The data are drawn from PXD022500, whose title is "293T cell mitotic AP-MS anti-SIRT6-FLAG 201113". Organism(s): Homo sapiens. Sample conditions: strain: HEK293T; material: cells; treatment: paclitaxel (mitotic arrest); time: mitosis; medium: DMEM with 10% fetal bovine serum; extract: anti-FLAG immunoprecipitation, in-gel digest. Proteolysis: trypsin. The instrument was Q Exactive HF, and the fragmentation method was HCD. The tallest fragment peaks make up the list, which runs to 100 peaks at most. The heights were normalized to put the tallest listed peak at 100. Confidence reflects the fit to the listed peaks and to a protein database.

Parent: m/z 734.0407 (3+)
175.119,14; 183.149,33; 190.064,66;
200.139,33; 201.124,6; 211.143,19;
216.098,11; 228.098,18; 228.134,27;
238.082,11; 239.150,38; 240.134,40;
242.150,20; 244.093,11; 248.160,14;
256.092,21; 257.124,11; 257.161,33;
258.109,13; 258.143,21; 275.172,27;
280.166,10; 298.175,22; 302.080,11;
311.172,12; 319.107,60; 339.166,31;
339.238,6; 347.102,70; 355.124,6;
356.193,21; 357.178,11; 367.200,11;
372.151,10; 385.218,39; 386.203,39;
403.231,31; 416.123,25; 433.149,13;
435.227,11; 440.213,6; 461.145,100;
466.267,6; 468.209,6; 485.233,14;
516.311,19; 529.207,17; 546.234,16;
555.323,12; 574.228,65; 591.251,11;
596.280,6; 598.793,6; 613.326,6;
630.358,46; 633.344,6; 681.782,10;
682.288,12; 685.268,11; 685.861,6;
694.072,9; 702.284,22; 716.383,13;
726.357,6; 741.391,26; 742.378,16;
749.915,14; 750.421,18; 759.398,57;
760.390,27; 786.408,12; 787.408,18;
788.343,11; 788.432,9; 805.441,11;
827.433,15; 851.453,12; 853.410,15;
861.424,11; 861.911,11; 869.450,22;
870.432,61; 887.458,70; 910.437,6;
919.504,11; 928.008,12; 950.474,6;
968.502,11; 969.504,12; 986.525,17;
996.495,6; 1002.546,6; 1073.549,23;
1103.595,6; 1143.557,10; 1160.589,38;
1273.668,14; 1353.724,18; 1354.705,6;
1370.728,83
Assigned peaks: {"y2": 275.172, "y3": 403.231, "y4": 516.311, "y5": 630.358, "y6": 759.398, "y7": 887.458, "y8": 986.525, "y9": 1073.549, "y10": 1160.589, "y11": 1273.668, "y12": 1370.728, "y12²⁺": 685.861, "y13²⁺": 749.915, "b2": 347.102, "b3": 461.145, "b4": 574.228, "b5": 702.284, "y2-H2O": 257.161, "y2-NH3": 258.143, "y3-H2O": 385.218, "y3-NH3": 386.203, "y5-NH3": 613.326, "y6-H2O": 741.391, "y6-NH3": 742.378, "y7-H2O": 869.450, "y7-NH3": 870.432, "y7-H2O²⁺": 435.227, "y8-NH3": 969.504, "y10-NH3": 1143.557, "b5-NH3": 685.268, "b10-H2O²⁺": 598.793, "a1": 190.064, "a2": 319.107, "a3": 433.149, "a4": 546.234, "internal-PL-CO": 183.149, "internal-NI-CO": 200.139, "internal-LS": 201.124, "internal-PL": 211.143, "internal-EN-CO": 216.098, "internal-NI": 228.134, "internal-IQ": 242.150, "internal-EN": 244.093, "internal-QQ": 257.124, "internal-QE": 258.109, "internal-PLS-H2O": 280.166, "internal-PLS": 298.175, "internal-ENI-H2O": 339.166, "internal-KPL": 339.238, "internal-NIQ": 356.193, "internal-ENI": 357.178, "internal-QEN": 372.151, "internal-ENIQ": 485.233, "y13²⁺ iso1": 750.421}
Proposed sequence: [+57.0215]-C[+57.0215]ENIQKPLSSVQENIQQK
Match probability: 0.90
Other contenders: n/a
Chemical formula: C91H154N28O33S
Theoretical neutral mass: 2199.0954 Da
Cleavages seen: 15 of 17
Protein match: Kinesin-like protein KIF11 (KIF11, P52732)
Organism: Homo sapiens
Measured neutral mass: 2199.100 Da